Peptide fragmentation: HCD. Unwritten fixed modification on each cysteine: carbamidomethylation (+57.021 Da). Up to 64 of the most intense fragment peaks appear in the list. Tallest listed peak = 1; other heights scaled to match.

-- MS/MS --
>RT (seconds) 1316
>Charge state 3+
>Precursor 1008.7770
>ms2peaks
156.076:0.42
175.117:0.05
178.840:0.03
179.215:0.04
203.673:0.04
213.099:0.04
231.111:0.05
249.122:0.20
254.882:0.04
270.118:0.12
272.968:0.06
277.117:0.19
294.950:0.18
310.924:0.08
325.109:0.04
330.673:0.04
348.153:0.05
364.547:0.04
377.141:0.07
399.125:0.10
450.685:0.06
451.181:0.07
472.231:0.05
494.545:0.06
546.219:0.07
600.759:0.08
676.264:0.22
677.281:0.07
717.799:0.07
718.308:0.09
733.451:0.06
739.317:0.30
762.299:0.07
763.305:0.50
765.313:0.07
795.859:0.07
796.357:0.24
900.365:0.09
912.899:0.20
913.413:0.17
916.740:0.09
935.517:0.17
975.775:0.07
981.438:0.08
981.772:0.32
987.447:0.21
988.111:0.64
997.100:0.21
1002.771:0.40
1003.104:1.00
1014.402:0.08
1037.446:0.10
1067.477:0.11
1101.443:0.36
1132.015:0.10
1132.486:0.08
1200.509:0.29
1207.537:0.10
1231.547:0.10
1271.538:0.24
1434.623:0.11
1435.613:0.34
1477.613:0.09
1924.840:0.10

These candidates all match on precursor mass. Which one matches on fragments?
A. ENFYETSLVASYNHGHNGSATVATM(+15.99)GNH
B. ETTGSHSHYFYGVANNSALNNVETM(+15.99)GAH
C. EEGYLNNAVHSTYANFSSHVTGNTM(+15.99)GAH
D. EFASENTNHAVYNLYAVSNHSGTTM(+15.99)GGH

Choice D, EFASENTNHAVYNLYAVSNHSGTTM(+15.99)GGH.

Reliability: confident
Explained peaks:
ion	m/z
y1	156.076
y2	213.099
a2	249.122
y3	270.118
b2	277.117
b3	348.153
y9(2+)	450.685
b5-18	546.219
b11(2+)	600.759
y7	676.264
y14(2+)	717.799
b13(2+)	739.317
b7-17	762.299
y8	763.305
b14(2+)	795.859
y9	900.365
b16(2+)	912.899
y26(3+)	916.740
parent-18(3+)	1002.771
parent-17(3+)	1003.104
y10	1014.402
b10	1101.443
b11	1200.509
y13-64	1207.537
y13	1271.538
y14	1434.623
b13	1477.613